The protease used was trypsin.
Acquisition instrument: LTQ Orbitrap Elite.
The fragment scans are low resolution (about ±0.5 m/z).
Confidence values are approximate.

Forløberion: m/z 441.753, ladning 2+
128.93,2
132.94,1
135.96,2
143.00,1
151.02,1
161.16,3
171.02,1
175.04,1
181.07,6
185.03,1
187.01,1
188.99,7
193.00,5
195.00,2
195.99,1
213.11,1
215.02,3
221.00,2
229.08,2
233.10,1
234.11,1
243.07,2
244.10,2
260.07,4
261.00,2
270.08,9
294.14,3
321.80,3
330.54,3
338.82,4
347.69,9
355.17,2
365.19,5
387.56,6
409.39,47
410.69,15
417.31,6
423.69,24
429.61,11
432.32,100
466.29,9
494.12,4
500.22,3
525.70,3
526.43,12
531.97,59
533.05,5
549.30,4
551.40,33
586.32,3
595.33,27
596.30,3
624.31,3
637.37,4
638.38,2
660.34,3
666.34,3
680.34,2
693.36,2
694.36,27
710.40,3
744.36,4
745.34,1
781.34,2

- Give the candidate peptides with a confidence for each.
  TSVETALR(+6.02)
P(correct): 99%

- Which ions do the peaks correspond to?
  181.07: y1 | 188.99: b2 | 260.07: a3 | 270.08: b3-H2O | 294.14: y2 | 347.69: y6^2 | 365.19: y3 | 432.32: precursor-H2O^2 | 466.29: y4 | 500.22: b5-H2O | 595.33: y5 | 596.30: y5+i | 694.36: y6 | 781.34: y7

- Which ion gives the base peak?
  The identity of the m/z 432.32 peak is precursor-H2O^2: the whole peptide after loss of water.